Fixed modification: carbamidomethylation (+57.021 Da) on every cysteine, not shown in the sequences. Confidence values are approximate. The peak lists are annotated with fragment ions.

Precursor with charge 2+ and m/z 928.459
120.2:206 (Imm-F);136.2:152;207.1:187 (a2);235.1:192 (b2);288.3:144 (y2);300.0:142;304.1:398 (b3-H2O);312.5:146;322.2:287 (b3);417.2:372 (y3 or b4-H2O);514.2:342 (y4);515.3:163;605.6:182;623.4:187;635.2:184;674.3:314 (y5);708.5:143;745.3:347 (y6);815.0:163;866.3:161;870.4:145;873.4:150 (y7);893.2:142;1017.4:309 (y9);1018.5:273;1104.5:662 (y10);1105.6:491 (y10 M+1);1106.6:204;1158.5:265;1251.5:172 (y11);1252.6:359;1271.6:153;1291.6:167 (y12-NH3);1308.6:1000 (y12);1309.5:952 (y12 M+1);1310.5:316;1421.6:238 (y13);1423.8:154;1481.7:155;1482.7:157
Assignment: SFSLLGFSGSQACPELR
Probability: 99%
Lower-ranked matches: none close
Elemental formula: C81H126N22O26S
Calculated monoisotopic mass: 1854.8934 Da
Explained intensity: 64%
Backbone bonds with an ion: 12 of 16
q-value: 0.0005
Source protein: Cytochrome P450 20A1 (cyp20a1, F1QHW0)
Residues: 398-414
Order not shown by the fragments: S1-F2, G9-S10, P14-E15, L16-R17

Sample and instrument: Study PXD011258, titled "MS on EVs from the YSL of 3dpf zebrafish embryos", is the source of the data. Organism of origin: Danio rerio. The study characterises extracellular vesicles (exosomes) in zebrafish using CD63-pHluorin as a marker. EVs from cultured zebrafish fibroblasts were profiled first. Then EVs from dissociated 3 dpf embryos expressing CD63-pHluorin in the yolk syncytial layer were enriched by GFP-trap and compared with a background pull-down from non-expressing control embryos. Conditions of this sample: material: extracellular vesicles. Digest: trypsin. The peptide ions were fragmented by HCD; the mass spectrometer was LTQ Orbitrap. MS2 resolution: low (0.5 m/z tolerance).